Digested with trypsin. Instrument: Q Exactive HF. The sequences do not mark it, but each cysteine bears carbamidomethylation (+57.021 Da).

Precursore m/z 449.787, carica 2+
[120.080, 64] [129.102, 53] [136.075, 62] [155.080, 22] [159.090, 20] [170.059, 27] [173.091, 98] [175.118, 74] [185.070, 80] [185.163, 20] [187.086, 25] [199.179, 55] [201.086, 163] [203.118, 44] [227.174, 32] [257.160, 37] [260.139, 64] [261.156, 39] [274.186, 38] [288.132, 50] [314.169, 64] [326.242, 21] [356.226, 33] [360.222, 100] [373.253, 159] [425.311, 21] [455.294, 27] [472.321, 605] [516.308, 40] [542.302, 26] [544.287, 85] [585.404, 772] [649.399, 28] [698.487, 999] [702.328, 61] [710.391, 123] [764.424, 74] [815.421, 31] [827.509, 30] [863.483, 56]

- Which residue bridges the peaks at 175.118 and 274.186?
  A difference of 99.068 is observed; it matches valine (V), residue mass 99.068.

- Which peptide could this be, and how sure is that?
  AELLVVVR - 99%

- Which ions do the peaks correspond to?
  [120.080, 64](unassigned) [129.102, 53](unassigned) [136.075, 62](unassigned) [155.080, 22](unassigned) [159.090, 20](unassigned) [170.059, 27](unassigned) [173.091, 98](a2) [175.118, 74](y1) [185.070, 80](unassigned) [185.163, 20](unassigned) [187.086, 25](unassigned) [199.179, 55](internal LL-CO) [201.086, 163](b2) [203.118, 44](unassigned) [227.174, 32](internal LL) [257.160, 37](y2-NH3) [260.139, 64](unassigned) [261.156, 39](unassigned) [274.186, 38](y2) [288.132, 50](unassigned) [314.169, 64](b3) [326.242, 21](internal LLV) [356.226, 33](y3-NH3) [360.222, 100](unassigned) [373.253, 159](y3) [425.311, 21](internal LLVV) [455.294, 27](y4-NH3) [472.321, 605](y4) [516.308, 40](unassigned) [542.302, 26](unassigned) [544.287, 85](unassigned) [585.404, 772](y5) [649.399, 28](unassigned) [698.487, 999](y6) [702.328, 61](unassigned) [710.391, 123](unassigned) [764.424, 74](unassigned) [815.421, 31](unassigned) [827.509, 30](unassigned) [863.483, 56](unassigned)

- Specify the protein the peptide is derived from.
  Uncharacterized protein (PPAR00522_LOCUS11348, A0A7S0UYM3, Polytomella parva), residues 128 to 135.

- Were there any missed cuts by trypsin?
  It has none.

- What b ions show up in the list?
  b2 and b3.

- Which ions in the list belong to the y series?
  y1, y2, y3, y4, y5 and y6.